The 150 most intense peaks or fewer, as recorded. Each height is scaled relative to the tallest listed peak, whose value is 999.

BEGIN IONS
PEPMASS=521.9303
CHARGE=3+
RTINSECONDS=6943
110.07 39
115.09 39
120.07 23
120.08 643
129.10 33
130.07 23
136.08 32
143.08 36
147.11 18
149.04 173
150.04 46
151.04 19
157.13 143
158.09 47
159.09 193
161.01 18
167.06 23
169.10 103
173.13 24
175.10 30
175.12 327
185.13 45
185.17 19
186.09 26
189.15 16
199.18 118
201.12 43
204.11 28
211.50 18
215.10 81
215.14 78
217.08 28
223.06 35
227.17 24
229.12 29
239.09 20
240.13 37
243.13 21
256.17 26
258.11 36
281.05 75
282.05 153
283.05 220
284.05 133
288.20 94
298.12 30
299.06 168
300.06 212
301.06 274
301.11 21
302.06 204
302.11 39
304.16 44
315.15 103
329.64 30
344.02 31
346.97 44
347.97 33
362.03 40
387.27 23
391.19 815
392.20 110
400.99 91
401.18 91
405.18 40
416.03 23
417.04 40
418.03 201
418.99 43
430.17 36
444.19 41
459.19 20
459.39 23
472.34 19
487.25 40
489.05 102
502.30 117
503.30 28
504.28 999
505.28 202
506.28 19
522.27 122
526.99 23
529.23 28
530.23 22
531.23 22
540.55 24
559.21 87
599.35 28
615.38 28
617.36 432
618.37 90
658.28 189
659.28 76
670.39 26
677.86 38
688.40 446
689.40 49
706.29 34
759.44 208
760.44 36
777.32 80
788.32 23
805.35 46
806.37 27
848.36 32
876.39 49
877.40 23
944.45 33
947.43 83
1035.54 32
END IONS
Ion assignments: 175.12 is y1 +R, 304.16 is y2 +E, 391.19 is y3 +S, 504.28 is y4 +L, 617.36 is y5 +L, 688.40 is y6 +A, 759.44 is y7 +A, 1035.54 is y9 +EF, 215.10 is b2 +VD, 401.18 is b3 +W, 529.23 is b4 +Q, 658.28 is b5 +E, 805.35 is b6 +F, 876.39 is b7 +A, 947.43 is b8 +A, 158.09 is y1-NH3, 487.25 is y4-NH3, 599.35 is y5-H2O, 670.39 is y6-H2O, 115.09 is internal AA-CO, 143.08 is internal AA, 157.13 is internal AL-CO, 173.13 is internal LS-CO, 185.13 is internal AL, 199.18 is internal LL-CO, 201.12 is internal LS, 217.08 is internal SE, 227.17 is internal LL, 256.17 is internal AAL, 258.11 is internal QE, 302.11 is internal DW, 315.15 is internal WQ, 405.18 is internal QEF, 430.17 is internal DWQ, 444.19 is internal WQE, 559.21 is internal DWQE, 120.08 is imm F, 159.09 is imm W, 392.20 is y3 iso1, 505.28 is y4 iso1, 506.28 is y4 iso2, 618.37 is y5 iso1, 659.28 is b5 iso1, 689.40 is y6 iso1, 760.44 is y7 iso1
Best match: VDWQEFAALLSER
Assignment confidence: very high, 99%
PTMs: none
Elemental formula: C71H106N18O22
Calculated mass: 1562.7729 Da
Mass error: -2.5 ppm
Explained intensity: 62%
Cleavages seen: 11 of 12
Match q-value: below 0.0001
Protein: Methionine aminotransferase (ybdL, P77806)
Residues: 151-163
Species: Escherichia coli
Neutral mass: 1562.769 Da
Stretches of unproven order: V1-D2

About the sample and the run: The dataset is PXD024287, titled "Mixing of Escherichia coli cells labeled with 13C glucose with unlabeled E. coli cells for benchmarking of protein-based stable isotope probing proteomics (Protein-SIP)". The sample originates from Escherichia coli. Sample details: strain: K-12; material: cell pellet; medium: M9 minimal medium with glucose. For digestion, trypsin was used. Tandem mass spectra were obtained on Q Exactive Plus by means of HCD fragmentation.